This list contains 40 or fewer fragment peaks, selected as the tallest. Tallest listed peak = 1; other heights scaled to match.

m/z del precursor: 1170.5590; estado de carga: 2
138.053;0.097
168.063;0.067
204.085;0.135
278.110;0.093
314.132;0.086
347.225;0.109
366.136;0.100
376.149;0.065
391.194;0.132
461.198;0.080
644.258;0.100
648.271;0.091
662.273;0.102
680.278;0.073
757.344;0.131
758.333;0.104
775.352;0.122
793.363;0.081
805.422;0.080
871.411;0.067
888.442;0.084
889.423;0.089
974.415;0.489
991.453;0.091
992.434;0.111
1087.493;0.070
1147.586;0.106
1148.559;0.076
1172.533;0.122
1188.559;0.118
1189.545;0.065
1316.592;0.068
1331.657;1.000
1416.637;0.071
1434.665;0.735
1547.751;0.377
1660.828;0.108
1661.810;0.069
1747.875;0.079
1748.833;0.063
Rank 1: ETTFNSLLCPSGGEVSEELSLK
How sure: 90%
Explained intensity: 61%
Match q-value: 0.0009
Species: Homo sapiens
Annotated peaks:
ion	m/z
y13+	1331.657
y14+	1434.665
y15+	1547.751
b7-H2O+	775.352
b9-NH3+	992.434
y3+	347.225
y16+	1660.828
y11+	1147.586
b6-H2O+	662.273
b9-H2O+	991.453
b8-NH3+	889.423
b3-H2O+	314.132
b8-H2O+	888.442
b7+	793.363
y7+	805.422
b4-H2O+	461.198
y17+	1747.875
b6+	680.278
y14-H2O+	1416.637

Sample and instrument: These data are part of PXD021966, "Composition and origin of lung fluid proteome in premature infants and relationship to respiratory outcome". The material is from Homo sapiens. Global proteomics of tracheal aspirate and plasma from intubated extremely premature infants with lung injury, to find the composition and origin of lung fluid proteins and candidate biomarkers of later respiratory outcome. This deposit contains tracheal aspirate and plasma runs from different infants. The digestion used trypsin. The instrument in this experiment was Q Exactive; ions were fragmented by HCD.